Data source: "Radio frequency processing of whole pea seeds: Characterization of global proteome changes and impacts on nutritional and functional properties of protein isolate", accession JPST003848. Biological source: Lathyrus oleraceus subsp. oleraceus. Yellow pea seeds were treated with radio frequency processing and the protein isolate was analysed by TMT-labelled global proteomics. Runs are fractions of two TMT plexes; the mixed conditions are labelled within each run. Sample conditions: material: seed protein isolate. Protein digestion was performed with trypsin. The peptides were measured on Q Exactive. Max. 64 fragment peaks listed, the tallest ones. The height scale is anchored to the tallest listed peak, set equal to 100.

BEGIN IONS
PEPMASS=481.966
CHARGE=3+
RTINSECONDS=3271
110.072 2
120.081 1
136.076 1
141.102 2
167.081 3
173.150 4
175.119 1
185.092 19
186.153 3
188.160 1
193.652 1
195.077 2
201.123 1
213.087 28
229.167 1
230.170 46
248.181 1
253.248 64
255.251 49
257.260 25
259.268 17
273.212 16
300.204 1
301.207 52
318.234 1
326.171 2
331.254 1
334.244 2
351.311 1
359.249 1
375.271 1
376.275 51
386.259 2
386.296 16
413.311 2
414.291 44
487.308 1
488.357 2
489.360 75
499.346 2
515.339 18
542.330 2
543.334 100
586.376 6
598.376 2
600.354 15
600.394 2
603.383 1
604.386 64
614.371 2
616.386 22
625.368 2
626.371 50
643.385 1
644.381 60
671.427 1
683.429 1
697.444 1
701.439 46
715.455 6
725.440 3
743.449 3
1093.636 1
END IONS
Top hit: [+229.1629]-AIETVPDLK[+229.1629]
Conf.: 99%
Modified residues: a TMT 6/10/11-plex tag on the N-terminus and a TMT 6/10/11-plex tag on K9
Formula: C60[13C]8H116N12[15N]2O19
Bond coverage: 8 of 8
From protein: 60S ribosomal protein L6 (KIW84_052090, A0A9D4WR70)
Species: Pisum sativum
Observed mass: 1442.876 Da
Residues whose order the peaks leave open: none
Peak annotations:
internal PD-CO: 185.092
internal TV: 201.123
internal PD: 213.087
whole tag: 230.170
a1: 273.212
b1: 301.207
internal PDL: 326.171
y1-NH3: 359.249
y1: 376.275
a2: 386.296
b2: 414.291
y2: 489.360
a3: 515.339
b3: 543.334
y3-H2O: 586.376
y3: 604.386
a4: 616.386
b4-H2O: 626.371
b4: 644.381
y4-H2O: 683.429
y4: 701.439
a5: 715.455
b5-H2O: 725.440
b5: 743.449